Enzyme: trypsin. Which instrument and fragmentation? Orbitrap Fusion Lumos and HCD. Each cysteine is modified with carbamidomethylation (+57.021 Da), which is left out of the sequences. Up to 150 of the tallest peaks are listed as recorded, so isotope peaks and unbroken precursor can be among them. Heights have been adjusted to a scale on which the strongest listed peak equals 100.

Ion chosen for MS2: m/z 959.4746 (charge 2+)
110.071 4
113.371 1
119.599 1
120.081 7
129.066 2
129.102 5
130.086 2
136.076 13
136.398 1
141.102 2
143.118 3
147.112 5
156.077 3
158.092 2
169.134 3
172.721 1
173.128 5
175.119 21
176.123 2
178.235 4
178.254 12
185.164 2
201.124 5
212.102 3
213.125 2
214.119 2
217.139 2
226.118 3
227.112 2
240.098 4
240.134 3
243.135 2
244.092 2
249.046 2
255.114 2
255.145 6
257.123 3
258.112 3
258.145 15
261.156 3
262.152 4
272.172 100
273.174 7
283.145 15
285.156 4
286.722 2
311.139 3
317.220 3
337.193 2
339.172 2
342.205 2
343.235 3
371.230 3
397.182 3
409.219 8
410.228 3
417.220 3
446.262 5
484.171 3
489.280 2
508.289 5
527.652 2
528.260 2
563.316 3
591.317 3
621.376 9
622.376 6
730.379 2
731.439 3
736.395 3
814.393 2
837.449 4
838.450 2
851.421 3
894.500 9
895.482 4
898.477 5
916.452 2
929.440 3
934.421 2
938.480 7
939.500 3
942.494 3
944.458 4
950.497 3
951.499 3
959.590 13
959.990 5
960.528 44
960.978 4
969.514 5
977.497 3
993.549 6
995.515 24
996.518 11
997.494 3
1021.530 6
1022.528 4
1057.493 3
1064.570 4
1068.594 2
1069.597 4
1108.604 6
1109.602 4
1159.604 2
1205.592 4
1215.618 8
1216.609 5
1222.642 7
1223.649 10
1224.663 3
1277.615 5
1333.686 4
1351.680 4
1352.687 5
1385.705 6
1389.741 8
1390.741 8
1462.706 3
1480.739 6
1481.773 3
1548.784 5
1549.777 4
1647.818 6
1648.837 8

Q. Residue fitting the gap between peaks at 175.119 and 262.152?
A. A residue mass of 87.032, that of serine (S), matches the observed gap of 87.033.

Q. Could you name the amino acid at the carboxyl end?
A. R, arginine.

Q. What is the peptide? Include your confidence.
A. YFQQENLGTTDLVFSR (prob. 99%)

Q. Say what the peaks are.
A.
120.081  imm F
136.076  imm Y
158.092  y1-NH3
175.119  y1
176.123  y1 iso1
262.152  y2
283.145  a2
285.156  int(NLG)
311.139  b2
409.219  y3
508.289  y4
621.376  y5
622.376  y5 iso1
736.395  y6
837.449  y7
838.450  y7 iso1
938.480  y8
977.497  y9-H2O
995.515  y9
996.518  y9 iso1
1108.604  y10
1109.602  y10 iso1
1222.642  y11
1223.649  y11 iso1
1224.663  y11 iso2
1333.686  y12-H2O
1351.680  y12
1352.687  y12 iso1
1462.706  y13-NH3
Apparently also in the isolation window: SLGSANPNNAVYATIEGLK, charge 2, m/z 960.00; its peaks: y1 147.112, b2 201.124, b3 258.145, y3 317.220, y4 446.262, y13 1389.741